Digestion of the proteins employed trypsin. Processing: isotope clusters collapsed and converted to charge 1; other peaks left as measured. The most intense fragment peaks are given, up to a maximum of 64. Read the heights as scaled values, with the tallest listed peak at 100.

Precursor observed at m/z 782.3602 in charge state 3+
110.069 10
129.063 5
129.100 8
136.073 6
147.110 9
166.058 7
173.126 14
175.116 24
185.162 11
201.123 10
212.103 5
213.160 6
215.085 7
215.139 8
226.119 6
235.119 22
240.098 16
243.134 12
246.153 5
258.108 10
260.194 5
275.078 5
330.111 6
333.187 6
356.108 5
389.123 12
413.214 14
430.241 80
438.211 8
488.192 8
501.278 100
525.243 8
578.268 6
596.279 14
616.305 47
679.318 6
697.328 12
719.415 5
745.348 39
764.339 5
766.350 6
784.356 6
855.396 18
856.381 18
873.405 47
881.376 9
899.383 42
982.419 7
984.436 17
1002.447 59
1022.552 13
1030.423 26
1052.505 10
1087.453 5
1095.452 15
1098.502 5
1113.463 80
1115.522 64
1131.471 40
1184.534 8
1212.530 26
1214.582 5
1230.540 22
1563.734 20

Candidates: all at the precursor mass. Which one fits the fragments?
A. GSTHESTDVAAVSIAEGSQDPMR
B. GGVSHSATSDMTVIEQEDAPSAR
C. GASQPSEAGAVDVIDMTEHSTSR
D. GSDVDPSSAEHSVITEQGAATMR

Option B. In terms of matched b and y ions, the counts are 2 for A, 20 for B, 3 for C and 1 for D.

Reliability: confident
Assigned peaks:
175.116	y1
246.153	y2
333.187	y3
430.241	y4
501.278	y5
616.305	y6
745.348	y7
873.405	y8
1002.447	y9
1115.522	y10
1214.582	y11
438.211	b5
525.243	b6
596.279	b7
697.328	b8
784.356	b9
899.383	b10
1030.423	b11
1131.471	b12
1230.540	b13
413.214	y4-NH3
855.396	y8-H2O
856.381	y8-NH3
984.436	y9-H2O
1098.502	y10-NH3
578.268	b7-H2O
679.318	b8-H2O
766.350	b9-H2O
881.376	b10-H2O
1113.463	b12-H2O
1212.530	b13-H2O
201.123	int. TV
213.160	int. VI
215.139	int. IE-CO
240.098	int. EQ-H2O
243.134	int. IE
258.108	int. EQ
110.069	Imm-H